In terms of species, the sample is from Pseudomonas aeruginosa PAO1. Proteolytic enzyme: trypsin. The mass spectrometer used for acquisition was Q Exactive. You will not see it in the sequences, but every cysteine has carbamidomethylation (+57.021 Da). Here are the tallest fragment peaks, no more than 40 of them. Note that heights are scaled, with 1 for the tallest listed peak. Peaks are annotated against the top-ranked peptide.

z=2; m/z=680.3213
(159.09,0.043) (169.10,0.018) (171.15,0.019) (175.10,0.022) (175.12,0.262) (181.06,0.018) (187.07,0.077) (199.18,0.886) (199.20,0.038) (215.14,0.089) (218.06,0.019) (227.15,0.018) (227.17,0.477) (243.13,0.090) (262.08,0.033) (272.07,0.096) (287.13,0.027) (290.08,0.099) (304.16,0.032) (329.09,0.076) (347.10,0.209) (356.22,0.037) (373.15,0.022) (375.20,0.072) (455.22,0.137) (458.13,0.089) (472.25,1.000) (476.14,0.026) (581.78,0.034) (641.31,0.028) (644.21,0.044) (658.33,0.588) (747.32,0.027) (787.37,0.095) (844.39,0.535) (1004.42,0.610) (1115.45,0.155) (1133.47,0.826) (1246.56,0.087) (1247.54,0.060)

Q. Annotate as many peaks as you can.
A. y1 = 175.12, y2 = 304.16, y3 = 375.20, y4 = 472.25, y5 = 658.33, y6 = 787.37, y7 = 844.39, y8 = 1004.42, y9 = 1133.47, y10 = 1246.56, b2 = 227.17, b3 = 356.22, y2-NH3 = 287.13, y4-NH3 = 455.22, y5-NH3 = 641.31, y9-H2O = 1115.45, a2 = 199.18, internal PA = 169.10, internal GE = 187.07, internal LE-CO = 215.14, internal CG = 218.06, internal LE = 243.13, internal EC-CO = 262.08, internal EC-H2O = 272.07, internal EC = 290.08, internal ECG-H2O = 329.09, internal ECG = 347.10, internal GEW = 373.15, internal ECGE = 476.14, imm W = 159.09

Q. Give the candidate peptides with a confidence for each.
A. LLECGEWPAER
Est. probability: 99%

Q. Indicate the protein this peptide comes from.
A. Bifunctional purine biosynthesis protein PurH (purH, Q9HUV9), residues 369 to 379.

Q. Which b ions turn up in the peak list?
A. b2 and b3.